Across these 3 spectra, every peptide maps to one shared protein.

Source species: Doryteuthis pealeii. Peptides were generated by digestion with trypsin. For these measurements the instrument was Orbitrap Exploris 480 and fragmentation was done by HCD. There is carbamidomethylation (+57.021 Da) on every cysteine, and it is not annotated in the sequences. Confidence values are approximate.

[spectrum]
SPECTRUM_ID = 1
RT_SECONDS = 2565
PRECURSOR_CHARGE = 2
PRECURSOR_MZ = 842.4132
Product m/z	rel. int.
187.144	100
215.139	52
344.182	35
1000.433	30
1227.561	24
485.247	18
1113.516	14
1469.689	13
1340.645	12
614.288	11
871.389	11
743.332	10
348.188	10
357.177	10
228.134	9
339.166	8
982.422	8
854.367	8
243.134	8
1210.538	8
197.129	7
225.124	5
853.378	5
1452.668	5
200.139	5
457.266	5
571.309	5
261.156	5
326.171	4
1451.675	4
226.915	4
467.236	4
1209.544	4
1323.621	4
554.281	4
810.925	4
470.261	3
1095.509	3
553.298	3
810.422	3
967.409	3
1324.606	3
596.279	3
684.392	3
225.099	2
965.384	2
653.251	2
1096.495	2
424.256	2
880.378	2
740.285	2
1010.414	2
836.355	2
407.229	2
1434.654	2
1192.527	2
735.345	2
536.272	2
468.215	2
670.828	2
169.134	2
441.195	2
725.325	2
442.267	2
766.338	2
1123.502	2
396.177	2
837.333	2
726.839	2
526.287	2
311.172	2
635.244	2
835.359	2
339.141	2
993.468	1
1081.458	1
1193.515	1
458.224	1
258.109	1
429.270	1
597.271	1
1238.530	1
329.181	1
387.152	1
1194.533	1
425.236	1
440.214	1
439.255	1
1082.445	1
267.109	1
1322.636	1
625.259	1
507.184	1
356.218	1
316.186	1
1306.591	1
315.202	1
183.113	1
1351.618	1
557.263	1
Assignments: 261.156 (y2); 348.188 (y3); 485.247 (y4); 614.288 (y5); 743.332 (y6); 871.389 (y7); 1000.433 (y8); 1113.516 (y9); 557.263 (y9^2); 1227.561 (y10); 1340.645 (y11); 670.828 (y11^2); 1469.689 (y12); 735.345 (y12^2); 215.139 (b2); 344.182 (b3); 457.266 (b4); 571.309 (b5); 684.392 (b6); 467.236 (y4-H2O); 468.215 (y4-NH3); 596.279 (y5-H2O); 725.325 (y6-H2O); 853.378 (y7-H2O); 854.367 (y7-NH3); 982.422 (y8-H2O); 1095.509 (y9-H2O); 1096.495 (y9-NH3); 1209.544 (y10-H2O); 1210.538 (y10-NH3); 1322.636 (y11-H2O); 1323.621 (y11-NH3); 1451.675 (y12-H2O); 1452.668 (y12-NH3); 726.839 (y12-NH3^2); 197.129 (b2-H2O); 326.171 (b3-H2O); 439.255 (b4-H2O); 553.298 (b5-H2O); 554.281 (b5-NH3); 187.144 (a2); 316.186 (a3); 429.270 (a4); 200.139 (internal LN-CO); 225.099 (internal HS); 225.124 (internal IE-H2O); 228.134 (internal LN); 243.134 (internal IE); 258.109 (internal EQ); 267.109 (internal EH); 339.141 (internal HSN); 339.166 (internal ELN-H2O); 356.218 (internal IEL); 357.177 (internal ELN); 387.152 (internal EQE); 470.261 (internal IELN)
Top hit: TIELNIEQEEHSNK - confident, 99%

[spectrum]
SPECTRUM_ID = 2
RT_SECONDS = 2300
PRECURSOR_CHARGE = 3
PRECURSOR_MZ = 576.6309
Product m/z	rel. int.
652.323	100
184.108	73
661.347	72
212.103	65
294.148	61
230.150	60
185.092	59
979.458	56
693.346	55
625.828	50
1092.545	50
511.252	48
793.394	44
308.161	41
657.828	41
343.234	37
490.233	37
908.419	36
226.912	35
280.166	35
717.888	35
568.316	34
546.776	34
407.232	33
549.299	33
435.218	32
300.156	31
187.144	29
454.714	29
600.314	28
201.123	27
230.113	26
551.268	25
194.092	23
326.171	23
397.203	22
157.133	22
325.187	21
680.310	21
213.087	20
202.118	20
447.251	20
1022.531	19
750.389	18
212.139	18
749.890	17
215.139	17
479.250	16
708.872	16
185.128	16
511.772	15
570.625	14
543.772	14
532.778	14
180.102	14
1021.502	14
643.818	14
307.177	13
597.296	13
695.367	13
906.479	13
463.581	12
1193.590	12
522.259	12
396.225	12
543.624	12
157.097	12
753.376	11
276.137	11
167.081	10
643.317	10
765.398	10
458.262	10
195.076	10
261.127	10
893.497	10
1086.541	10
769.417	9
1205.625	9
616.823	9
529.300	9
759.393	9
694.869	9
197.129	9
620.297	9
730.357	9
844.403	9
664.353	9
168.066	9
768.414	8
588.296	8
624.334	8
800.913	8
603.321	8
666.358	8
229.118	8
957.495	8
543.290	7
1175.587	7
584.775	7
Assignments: 294.148 (y2); 407.232 (y3); 522.259 (y4); 730.357 (y6); 957.495 (y8); 479.250 (y8^2); 1086.541 (y9); 543.772 (y9^2); 600.314 (y10^2); 657.828 (y11^2); 693.346 (y12^2); 749.890 (y13^2); 230.113 (b2); 230.150 (y2-CH4SO); 276.137 (y2-H2O); 343.234 (y3-CH4SO); 458.262 (y4-CH4SO); 529.300 (y5-CH4SO); 666.358 (y6-CH4SO); 435.218 (y7-NH3^2); 893.497 (y8-CH4SO); 447.251 (y8-CH4SO^2); 1022.531 (y9-CH4SO); 511.772 (y9-CH4SO^2); 568.316 (y10-CH4SO^2); 625.828 (y11-CH4SO^2); 661.347 (y12-CH4SO^2); 717.888 (y13-CH4SO^2); 212.103 (b2-H2O); 213.087 (b2-NH3); 325.187 (b3-H2O); 326.171 (b3-NH3); 396.225 (b4-H2O); 511.252 (b5-H2O); 624.334 (b6-H2O); 753.376 (b7-H2O); 652.323 (b12-H2O^2); 708.872 (b13-H2O^2); 202.118 (a2); 570.625 (prec-H2O^3); 300.156 (internal LAD); 750.389 (y13^2+i)
Top hit: QTLADIEARHADIM(ox)K - confident, 99%

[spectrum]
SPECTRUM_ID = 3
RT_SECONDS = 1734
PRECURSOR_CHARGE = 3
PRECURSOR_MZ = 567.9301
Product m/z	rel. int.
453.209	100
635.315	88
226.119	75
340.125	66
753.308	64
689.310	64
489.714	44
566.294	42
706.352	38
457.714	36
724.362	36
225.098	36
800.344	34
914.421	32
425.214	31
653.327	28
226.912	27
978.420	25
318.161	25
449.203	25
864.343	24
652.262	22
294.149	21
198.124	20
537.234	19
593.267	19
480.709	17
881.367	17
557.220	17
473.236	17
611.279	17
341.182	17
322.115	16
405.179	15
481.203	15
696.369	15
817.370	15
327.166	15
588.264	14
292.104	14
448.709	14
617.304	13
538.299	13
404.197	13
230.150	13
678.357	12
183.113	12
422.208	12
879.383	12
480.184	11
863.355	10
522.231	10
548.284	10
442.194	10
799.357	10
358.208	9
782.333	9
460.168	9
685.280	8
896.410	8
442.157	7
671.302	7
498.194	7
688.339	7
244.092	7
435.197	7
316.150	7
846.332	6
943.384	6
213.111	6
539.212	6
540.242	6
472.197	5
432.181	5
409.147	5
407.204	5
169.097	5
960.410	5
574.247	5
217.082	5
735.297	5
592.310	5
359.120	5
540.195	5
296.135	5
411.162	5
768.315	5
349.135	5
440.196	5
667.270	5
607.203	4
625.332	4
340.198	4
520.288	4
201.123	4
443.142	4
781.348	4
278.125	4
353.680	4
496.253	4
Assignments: 294.149 (y2); 422.208 (y3); 537.234 (y4); 652.262 (y5); 753.308 (y6); 881.367 (y7); 978.420 (y8); 489.714 (y8^2); 225.098 (b2); 340.125 (b3); 453.209 (b4); 566.294 (b5); 653.327 (b6); 327.166 (b6^2); 724.362 (b7); 230.150 (y2-CH4SO); 358.208 (y3-CH4SO); 404.197 (y3-H2O); 405.179 (y3-NH3); 473.236 (y4-CH4SO); 588.264 (y5-CH4SO); 689.310 (y6-CH4SO); 735.297 (y6-H2O); 817.370 (y7-CH4SO); 863.355 (y7-H2O); 864.343 (y7-NH3); 432.181 (y7-H2O^2); 914.421 (y8-CH4SO); 960.410 (y8-H2O); 457.714 (y8-CH4SO^2); 480.709 (y8-H2O^2); 481.203 (y8-NH3^2); 322.115 (b3-H2O); 435.197 (b4-H2O); 548.284 (b5-H2O); 635.315 (b6-H2O); 318.161 (b6-H2O^2); 706.352 (b7-H2O); 353.680 (b7-H2O^2); 425.214 (a4); 538.299 (a5); 625.332 (a6); 696.369 (a7); 169.097 (internal AP); 183.113 (internal LS-H2O); 198.124 (internal PQ-CO); 201.123 (internal LS); 217.082 (internal TD); 226.119 (internal PQ); 244.092 (internal DQ); 316.150 (internal SDI); 359.120 (internal DDQ); 442.194 (internal PQTD); 460.168 (internal QTDD); 557.220 (internal PQTDD); 685.280 (internal PQTDDQ)
Top hit: HSDILSAPQTDDQM(ox)K - confident, 99%

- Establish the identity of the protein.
  Syntaxin (O46345).

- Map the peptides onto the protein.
  HSDILSAPQTDDQMK (61-75), TIELNIEQEEHSNK (98-111), QTLADIEARHADIMK (193-207).

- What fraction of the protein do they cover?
  covered=44; length=292 residues; coverage=15%